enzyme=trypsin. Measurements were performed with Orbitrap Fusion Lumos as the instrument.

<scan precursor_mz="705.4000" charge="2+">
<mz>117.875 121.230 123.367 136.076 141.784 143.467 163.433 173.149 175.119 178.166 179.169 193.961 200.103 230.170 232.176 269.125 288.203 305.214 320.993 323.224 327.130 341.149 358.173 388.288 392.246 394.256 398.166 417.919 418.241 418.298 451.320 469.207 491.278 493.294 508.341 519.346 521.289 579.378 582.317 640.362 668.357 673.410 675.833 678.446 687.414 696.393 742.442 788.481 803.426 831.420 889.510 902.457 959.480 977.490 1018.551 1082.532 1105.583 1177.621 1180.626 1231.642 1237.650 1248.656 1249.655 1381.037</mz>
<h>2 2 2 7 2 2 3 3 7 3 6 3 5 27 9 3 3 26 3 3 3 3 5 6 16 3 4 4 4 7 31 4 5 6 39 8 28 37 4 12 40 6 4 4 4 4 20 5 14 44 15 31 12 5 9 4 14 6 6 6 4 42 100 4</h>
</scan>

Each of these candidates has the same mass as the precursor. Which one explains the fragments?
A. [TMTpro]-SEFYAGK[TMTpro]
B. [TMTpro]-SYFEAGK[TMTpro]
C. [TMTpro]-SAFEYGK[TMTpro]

Option A, [TMTpro]-SEFYAGK[TMTpro].

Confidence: secure, 99%
Peaks accounted for: {"136.08": "imm(Y)", "305.21": "intact tag", "392.25": "b1", "451.32": "y1", "493.29": "a2", "508.34": "y2", "521.29": "b2", "579.38": "y3", "640.36": "a3", "668.36": "b3", "696.39": "prec-H2O 2+", "742.44": "y4", "803.43": "a4", "831.42": "b4", "889.51": "y5", "902.46": "b5", "959.48": "b6", "1018.55": "y6"}